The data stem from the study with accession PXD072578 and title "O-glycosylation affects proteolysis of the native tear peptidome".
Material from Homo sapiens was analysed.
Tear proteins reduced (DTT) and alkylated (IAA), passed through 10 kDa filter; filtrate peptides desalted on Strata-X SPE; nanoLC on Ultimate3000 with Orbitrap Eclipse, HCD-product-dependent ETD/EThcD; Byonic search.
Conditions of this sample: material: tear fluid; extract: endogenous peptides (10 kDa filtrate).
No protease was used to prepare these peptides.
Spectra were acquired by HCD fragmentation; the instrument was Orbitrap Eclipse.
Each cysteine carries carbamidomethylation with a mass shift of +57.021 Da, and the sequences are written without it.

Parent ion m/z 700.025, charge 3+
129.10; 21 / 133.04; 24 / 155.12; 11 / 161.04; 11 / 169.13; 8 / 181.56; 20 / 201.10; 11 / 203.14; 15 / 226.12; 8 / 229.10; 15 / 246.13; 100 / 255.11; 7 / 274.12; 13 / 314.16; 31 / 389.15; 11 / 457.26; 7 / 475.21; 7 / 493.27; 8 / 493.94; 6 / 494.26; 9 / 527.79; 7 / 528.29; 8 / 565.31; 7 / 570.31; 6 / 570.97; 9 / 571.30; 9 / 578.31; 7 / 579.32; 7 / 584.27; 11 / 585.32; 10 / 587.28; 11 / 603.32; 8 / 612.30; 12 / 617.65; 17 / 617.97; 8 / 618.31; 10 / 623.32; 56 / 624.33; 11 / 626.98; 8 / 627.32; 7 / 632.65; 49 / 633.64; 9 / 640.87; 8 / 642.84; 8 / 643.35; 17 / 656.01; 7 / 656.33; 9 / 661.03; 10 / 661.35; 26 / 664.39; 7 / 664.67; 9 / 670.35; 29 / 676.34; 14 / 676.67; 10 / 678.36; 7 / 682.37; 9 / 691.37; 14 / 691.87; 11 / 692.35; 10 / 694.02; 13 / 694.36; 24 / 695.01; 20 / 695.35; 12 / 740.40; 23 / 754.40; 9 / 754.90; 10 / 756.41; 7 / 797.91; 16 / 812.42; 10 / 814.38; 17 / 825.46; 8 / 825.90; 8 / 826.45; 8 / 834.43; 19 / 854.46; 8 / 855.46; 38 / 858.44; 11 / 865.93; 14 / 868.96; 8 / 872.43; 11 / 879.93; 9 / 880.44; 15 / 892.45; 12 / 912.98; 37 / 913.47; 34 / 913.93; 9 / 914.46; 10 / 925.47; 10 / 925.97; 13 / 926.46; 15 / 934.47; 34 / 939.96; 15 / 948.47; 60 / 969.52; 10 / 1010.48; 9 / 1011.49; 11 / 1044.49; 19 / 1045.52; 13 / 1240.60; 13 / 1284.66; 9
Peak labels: 133.04 a1, 203.14 y2, 246.13 a2, 274.12 b2, 389.15 b3, 475.21 int. ARSC, 527.79 b9++, 578.31 b10++, 612.30 y11-NH3++, 642.84 b11++, 676.34 y12-NH3++, 678.36 b12++, 694.02 prec-H2O+++, 694.36 prec-NH3+++, 754.40 y13-NH3++, 754.90 y13-NH3++ isotope, 756.41 b13++, 855.46 y15++, 879.93 b15++, 912.98 y16++, 939.96 b16-NH3++, 948.47 b16++, 969.52 y17++, 1044.49 y9, 1240.60 y11, 1284.66 b11
Top candidate: CLDGKRKPVTEARSCHLA 0.99
Modified residues: only the fixed ones
Elemental formula: C86H148N30O27S2
Bonds covered: 11 of 17
Species: Homo sapiens
Neutral mass: 2097.053 Da